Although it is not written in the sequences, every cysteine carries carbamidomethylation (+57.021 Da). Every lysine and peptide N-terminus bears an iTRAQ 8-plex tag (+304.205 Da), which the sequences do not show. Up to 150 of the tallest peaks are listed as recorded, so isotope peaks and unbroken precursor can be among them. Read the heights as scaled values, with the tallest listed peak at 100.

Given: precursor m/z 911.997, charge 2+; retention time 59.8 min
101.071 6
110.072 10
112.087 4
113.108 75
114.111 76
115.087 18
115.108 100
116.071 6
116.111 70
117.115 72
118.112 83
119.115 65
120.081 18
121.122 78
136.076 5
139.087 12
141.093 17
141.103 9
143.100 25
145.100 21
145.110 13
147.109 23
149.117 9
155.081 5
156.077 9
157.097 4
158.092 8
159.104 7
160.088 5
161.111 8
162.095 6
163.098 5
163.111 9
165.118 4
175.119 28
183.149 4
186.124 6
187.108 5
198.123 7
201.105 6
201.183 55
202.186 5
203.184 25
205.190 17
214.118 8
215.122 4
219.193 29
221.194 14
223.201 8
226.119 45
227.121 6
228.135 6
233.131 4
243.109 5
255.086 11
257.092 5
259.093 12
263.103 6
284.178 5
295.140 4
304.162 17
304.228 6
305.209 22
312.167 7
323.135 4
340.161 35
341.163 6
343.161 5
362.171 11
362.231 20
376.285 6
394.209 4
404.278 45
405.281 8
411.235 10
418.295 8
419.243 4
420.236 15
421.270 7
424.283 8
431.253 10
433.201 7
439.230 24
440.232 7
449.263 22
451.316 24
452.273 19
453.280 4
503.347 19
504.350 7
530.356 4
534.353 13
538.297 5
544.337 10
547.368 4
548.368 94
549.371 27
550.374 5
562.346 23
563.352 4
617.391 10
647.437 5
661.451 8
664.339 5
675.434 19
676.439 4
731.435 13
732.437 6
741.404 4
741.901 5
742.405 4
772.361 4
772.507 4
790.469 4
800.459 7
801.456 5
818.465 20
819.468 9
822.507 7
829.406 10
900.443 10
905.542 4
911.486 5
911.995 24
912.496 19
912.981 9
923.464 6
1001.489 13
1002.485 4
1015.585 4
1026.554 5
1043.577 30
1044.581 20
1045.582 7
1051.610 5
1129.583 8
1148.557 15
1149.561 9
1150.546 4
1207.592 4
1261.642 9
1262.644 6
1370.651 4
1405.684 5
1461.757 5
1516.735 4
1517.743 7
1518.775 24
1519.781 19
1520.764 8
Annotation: [(175.119, "y1"), (304.162, "y2"), (433.201, "y3"), (829.406, "y7"), (900.443, "y8"), (1001.489, "y9"), (1148.557, "y10"), (1261.642, "y11"), (1461.757, "y13"), (362.231, "b1"), (449.263, "b2"), (562.346, "b3"), (675.434, "b4"), (822.507, "b5"), (1051.610, "b8"), (158.092, "y1-NH3"), (431.253, "b2-H2O"), (544.337, "b3-H2O"), (905.542, "b6-H2O"), (421.270, "a2"), (534.353, "a3"), (647.437, "a4"), (911.995, "precursor++"), (112.087, "imm(R-NH3)"), (113.108, "reporter"), (114.111, "reporter"), (115.108, "reporter"), (116.111, "reporter"), (117.115, "reporter"), (118.112, "reporter"), (119.115, "reporter"), (121.122, "reporter"), (563.352, "b3 isotope"), (676.439, "b4 isotope"), (912.496, "precursor++ isotope"), (1002.485, "y9 isotope"), (1149.561, "y10 isotope"), (1262.644, "y11 isotope")]
Shortlist:
1. GSLLFTAGPLEEER (confidence 99%)
PTMs: only the fixed ones
Chemical formula: C74[13C]7H131N20[15N]O26
Monoisotopic mass: 1821.9779 Da
Explained intensity: 43%
Bonds covered: 11 of 13
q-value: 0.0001
From protein: Biliverdin reductase A (BLVRA, P53004)
Location: 148-161
Taxon: Homo sapiens
Measured neutral mass: 1821.979 Da

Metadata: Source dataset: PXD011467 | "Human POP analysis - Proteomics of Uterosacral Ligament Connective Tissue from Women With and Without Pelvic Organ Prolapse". Sample organism: Homo sapiens. Recorded for this sample: material: uterosacral ligament connective tissue. Digest: trypsin. MS instrument: Q Exactive.